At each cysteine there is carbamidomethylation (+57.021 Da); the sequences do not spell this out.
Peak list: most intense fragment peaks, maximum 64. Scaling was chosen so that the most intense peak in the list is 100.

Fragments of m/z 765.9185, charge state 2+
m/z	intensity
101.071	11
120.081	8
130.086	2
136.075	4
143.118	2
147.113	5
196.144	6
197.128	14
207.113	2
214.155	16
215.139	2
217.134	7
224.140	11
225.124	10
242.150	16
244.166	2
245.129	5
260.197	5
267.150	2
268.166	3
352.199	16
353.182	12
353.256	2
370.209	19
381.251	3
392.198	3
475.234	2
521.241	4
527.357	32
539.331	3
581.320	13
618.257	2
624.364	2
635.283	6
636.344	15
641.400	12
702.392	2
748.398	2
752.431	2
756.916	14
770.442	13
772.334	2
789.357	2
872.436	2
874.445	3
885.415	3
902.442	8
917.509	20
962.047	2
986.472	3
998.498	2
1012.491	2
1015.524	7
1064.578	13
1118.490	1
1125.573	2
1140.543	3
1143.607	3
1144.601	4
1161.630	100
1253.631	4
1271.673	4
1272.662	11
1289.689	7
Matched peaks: a1 = 101.071, immonium F = 120.081, y1-NH3 = 130.086, y1 = 147.113, a2 = 214.155, int PF-CO = 217.134, b2-H2O = 224.140, b2-NH3 = 225.124, b2 = 242.150, int PF = 245.129, y2 = 260.197, int PGL = 268.166, b3-H2O = 352.199, b3-NH3 = 353.182, b3 = 370.209, int PGLI = 381.251, int PFF = 392.198, int PFFE = 521.241, y5 = 527.357, y10 2+ = 581.320, int PFFEN = 635.283, y11-H2O 2+ = 636.344, y6 = 641.400, y7-H2O = 752.431, precursor-H2O 2+ = 756.916, y7 = 770.442, b7-H2O = 872.436, y8 = 917.509, b8-H2O = 986.472, y9 = 1064.578, b10-H2O = 1140.543, y10-NH3 = 1144.601, y10 = 1161.630, b11-H2O = 1253.631, y11-H2O = 1271.673, y11-NH3 = 1272.662, y11 = 1289.689
Call: QLQPFFENPGLIK (prob. 99%)
PTMs: none; Chemical formula: C73H111N17O19; Matched intensity: 83%; Backbone bonds with an ion: 9 of 12; Protein match: Transmembrane protein (TGME49_253370, S8GTD8); Protein positions: 891-903; Protein's organism: Toxoplasma gondii; Measured neutral mass: 1529.822 Da

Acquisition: Organism of origin: Toxoplasma gondii ME49. Proteins were proteolysed with trypsin. The experiment used Orbitrap Eclipse as its mass spectrometer.